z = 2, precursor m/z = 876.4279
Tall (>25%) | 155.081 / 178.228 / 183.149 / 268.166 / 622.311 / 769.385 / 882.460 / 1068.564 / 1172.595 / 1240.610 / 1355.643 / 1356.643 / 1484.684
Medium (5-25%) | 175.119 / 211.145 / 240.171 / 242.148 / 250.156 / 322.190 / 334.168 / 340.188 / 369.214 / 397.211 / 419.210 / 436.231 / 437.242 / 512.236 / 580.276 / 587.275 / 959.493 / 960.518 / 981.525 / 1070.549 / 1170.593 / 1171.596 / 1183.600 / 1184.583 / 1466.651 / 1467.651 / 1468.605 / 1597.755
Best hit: GPIEDGDSVLFWNFR, high, 99%
Modified residues: none | Molecular formula: C81H114N20O24 | Explained intensity: 81% | Bond coverage: 13 of 14 | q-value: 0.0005 | Protein match: Uncharacterized protein (I4F81_008770, A0ACC3C7Q0) | Protein positions: 289-303 | Order not shown by the fragments: G1-P2
What each peak is: 175.119: y1, 322.190: y2, 436.231: y3, 622.311: y4, 769.385: y5, 882.460: y6, 981.525: y7, 1068.564: y8, 1183.600: y9, 1240.610: y10, 1355.643: y11, 1484.684: y12, 1597.755: y13, 155.081: b2, 268.166: b3, 397.211: b4, 512.236: b5, 419.210: y3-NH3, 1466.651: y12-H2O, 1467.651: y12-NH3, 250.156: b3-H2O, 240.171: a3, 369.214: a4, 183.149: internal PI-CO, 211.145: internal PI, 340.188: internal PIE, 1356.643: y11 13C

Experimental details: Organism(s): Pyropia haitanensis. Freeze-dried thalli lysed in SDT buffer, acetone-precipitated, trypsin-digested, desalted; peptides fractionated and analysed by nano-LC (Easy-nLC 1200, PepMap C18) MS/MS on an Orbitrap Fusion Lumos; label-free quantification. The sample: material: thalli; treatment: desiccation to 5% relative water content. The protein sample was treated with trypsin for digestion. These are HCD spectra acquired on Orbitrap Fusion Lumos.